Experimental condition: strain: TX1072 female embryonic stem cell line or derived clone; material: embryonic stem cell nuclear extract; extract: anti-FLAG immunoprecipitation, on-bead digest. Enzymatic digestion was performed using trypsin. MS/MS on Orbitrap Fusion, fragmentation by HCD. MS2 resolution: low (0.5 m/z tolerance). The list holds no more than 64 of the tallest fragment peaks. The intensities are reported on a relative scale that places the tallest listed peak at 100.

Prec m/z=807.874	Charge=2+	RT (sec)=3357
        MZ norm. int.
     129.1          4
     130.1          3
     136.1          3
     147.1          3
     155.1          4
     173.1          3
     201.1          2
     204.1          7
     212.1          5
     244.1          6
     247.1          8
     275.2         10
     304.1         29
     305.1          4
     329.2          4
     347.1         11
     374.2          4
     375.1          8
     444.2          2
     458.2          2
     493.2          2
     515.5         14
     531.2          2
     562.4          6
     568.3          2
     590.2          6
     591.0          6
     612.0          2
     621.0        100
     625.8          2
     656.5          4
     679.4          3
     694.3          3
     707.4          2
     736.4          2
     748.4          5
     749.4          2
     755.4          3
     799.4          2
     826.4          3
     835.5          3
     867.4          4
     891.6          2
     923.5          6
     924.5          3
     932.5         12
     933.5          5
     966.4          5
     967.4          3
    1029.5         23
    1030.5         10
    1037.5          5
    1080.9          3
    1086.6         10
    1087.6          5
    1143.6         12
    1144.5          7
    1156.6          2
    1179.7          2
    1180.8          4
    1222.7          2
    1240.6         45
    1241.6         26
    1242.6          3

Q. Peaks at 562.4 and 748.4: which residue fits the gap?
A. The peaks are 186.0 apart, matching tryptophan (W) with residue mass 186.1.

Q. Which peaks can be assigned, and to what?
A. 147.1 is y1 +K, 204.1 is y2 +G, 275.2 is y3 +A, 374.2 is y4 +V, 562.4 is y6 +GM, 748.4 is y7 +W, 835.5 is y8 +S, 932.5 is y9 +P, 1029.5 is y10 +P, 515.5 is y10++, 1086.6 is y11 +G, 1143.6 is y12 +G, 1240.6 is y13 +P, 621.0 is y13++, 656.5 is y14++ +A, 247.1 is b2 +MD, 304.1 is b3 +G, 375.1 is b4 +A, 867.4 is b10, 129.1 is y1-H2O, 1222.7 is y13-H2O, 568.3 is b7-H2O, 347.1 is a4, 444.2 is a5, 749.4 is y7 M+1, 933.5 is y9 M+1, 1030.5 is y10 M+1, 1087.6 is y11 M+1, 1144.5 is y12 M+1

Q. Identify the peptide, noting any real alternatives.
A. MDGAPGGPPSWGMVAGK
Conf.: 0.99

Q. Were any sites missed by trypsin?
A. None.

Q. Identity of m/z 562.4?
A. The identity of the m/z 562.4 peak is y6: the last 6 residues (GMVAGK), charge 1+.